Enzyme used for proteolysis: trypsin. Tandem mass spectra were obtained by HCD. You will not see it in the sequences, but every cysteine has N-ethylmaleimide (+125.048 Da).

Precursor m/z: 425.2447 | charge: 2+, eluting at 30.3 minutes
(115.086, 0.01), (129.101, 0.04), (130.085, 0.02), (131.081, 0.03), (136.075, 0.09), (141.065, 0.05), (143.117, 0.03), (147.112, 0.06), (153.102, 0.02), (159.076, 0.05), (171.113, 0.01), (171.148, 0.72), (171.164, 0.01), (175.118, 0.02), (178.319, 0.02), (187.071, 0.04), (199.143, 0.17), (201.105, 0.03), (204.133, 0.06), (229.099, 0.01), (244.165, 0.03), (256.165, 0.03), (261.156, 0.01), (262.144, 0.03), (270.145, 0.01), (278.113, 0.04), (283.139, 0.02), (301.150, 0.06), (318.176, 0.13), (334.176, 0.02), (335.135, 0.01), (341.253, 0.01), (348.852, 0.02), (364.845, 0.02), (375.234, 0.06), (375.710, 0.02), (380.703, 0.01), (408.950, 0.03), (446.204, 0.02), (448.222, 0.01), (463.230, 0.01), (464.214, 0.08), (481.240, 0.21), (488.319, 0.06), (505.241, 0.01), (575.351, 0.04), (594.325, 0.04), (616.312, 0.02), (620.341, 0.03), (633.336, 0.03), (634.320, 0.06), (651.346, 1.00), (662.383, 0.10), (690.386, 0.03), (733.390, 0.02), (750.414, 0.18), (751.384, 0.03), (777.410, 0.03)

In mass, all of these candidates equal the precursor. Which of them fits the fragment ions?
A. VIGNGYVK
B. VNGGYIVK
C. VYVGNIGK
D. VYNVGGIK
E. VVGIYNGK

Answer: E
Counting the matched b and y ions gives 3 for A, 3 for B, 4 for C, 3 for D and 10 for E.

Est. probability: 99%
Matched peaks: [(129.101, "y1-H2O"), (130.085, "y1-NH3"), (136.075, "immonium Y"), (143.117, "int. GI-CO"), (147.112, "y1"), (171.113, "int. GI"), (171.148, "a2"), (199.143, "b2"), (204.133, "y2"), (256.165, "b3"), (278.113, "int. YN"), (301.150, "y3-NH3"), (318.176, "y3"), (334.176, "int. GIY"), (335.135, "int. YNG"), (375.710, "y7++"), (448.222, "int. GIYN"), (463.230, "y4-H2O"), (464.214, "y4-NH3"), (481.240, "y4"), (594.325, "y5"), (634.320, "y6-NH3"), (651.346, "y6"), (733.390, "y7-NH3"), (750.414, "y7")]